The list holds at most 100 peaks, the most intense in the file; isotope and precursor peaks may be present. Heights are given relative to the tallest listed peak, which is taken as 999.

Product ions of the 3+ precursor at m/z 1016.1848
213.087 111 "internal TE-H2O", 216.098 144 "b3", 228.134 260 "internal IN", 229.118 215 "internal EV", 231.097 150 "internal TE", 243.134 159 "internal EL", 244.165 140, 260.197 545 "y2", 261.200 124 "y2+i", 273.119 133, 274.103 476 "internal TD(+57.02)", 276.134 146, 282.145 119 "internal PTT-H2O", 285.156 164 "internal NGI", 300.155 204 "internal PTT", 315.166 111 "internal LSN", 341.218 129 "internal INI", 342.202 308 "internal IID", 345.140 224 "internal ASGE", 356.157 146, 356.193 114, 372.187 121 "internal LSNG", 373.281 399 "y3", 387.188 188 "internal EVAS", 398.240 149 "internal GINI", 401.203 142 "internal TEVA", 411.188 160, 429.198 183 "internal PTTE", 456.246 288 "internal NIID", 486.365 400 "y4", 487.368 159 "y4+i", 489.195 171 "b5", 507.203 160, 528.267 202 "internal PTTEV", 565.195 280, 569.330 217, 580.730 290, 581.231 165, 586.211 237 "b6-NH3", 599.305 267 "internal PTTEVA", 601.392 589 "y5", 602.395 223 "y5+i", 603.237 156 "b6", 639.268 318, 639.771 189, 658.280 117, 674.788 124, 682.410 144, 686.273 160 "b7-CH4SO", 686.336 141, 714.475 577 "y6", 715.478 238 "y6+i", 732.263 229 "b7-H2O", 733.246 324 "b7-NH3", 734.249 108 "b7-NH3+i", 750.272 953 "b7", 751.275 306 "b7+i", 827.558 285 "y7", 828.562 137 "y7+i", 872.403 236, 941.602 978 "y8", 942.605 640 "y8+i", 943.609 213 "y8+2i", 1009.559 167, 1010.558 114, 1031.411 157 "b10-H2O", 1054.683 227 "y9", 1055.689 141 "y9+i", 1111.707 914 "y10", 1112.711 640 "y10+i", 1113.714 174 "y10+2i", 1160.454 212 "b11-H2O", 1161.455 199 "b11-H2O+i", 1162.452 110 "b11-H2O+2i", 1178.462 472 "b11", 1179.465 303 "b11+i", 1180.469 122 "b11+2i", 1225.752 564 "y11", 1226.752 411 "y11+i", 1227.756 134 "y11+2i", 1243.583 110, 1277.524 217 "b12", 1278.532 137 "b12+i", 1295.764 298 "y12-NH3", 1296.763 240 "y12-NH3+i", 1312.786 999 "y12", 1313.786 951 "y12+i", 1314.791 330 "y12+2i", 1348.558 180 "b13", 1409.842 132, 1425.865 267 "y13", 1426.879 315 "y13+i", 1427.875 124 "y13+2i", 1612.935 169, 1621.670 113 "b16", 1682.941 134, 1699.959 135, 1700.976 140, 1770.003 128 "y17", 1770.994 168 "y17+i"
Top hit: GASTD(+57.02)NM(+15.99)PTTEVASGELSNGINIIDLLLK (prob. 40%)

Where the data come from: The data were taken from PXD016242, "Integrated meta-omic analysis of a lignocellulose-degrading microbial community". Experimental condition: organism: SEM1b microbial consortium (Ruminiclostridium thermocellum, Coprothermobacter proteolyticus, Methanothermobacter thermautotrophicus and others); material: cells from culture; medium: spruce cellulose medium; time: 23 h. The peptides result from digestion with trypsin. Fragment spectra were generated by HCD and measured on Q Exactive.